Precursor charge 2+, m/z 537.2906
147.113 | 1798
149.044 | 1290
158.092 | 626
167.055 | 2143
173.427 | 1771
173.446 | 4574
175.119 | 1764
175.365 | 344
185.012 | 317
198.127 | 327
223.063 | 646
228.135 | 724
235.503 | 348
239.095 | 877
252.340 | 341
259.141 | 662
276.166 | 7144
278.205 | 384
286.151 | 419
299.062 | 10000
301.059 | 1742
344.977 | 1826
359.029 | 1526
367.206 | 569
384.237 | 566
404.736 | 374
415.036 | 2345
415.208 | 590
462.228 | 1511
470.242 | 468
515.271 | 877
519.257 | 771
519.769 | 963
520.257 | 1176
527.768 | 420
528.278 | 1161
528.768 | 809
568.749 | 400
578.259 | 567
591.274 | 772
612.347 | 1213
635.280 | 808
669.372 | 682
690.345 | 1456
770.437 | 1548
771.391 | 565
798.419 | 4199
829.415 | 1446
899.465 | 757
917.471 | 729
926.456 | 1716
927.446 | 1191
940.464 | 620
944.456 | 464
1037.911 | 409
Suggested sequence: VQRVEGETR
How sure: firm, 99%
Modified residues: none; Calculated mass: 1072.5625 Da; Backbone bonds with an ion: 7 of 8; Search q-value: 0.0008; Protein match: Cell wall binding protein cwp2 (cwp2, Q183M5); Order not shown by the fragments: V1-Q2
Explained peaks: y(2) at 276.166 | b(7) at 798.419 | y(1) at 175.119 | y(4) at 462.228 | y(6) at 690.345 | y(7)-NH3 at 829.415 | b(5) at 612.347 | precursor-H2O++ at 528.278 | precursor-NH3++ at 528.768 | y(5) at 591.274 | b(8) at 899.465 | b(2) at 228.135 | b(6) at 669.372 | y(2)-NH3 at 259.141 | y(1)-NH3 at 158.092 | y(7)-NH3++ at 415.208 | b(3)-NH3 at 367.206 | b(3) at 384.237

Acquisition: Material from Clostridioides difficile 630 was analysed. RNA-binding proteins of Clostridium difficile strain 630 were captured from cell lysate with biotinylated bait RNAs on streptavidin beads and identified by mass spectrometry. Sample details: strain: 630; material: cell lysate; extract: RNA-bait pull-down eluate (streptavidin beads). The proteins were cleaved with trypsin. MS/MS on Orbitrap Fusion, fragmentation by HCD.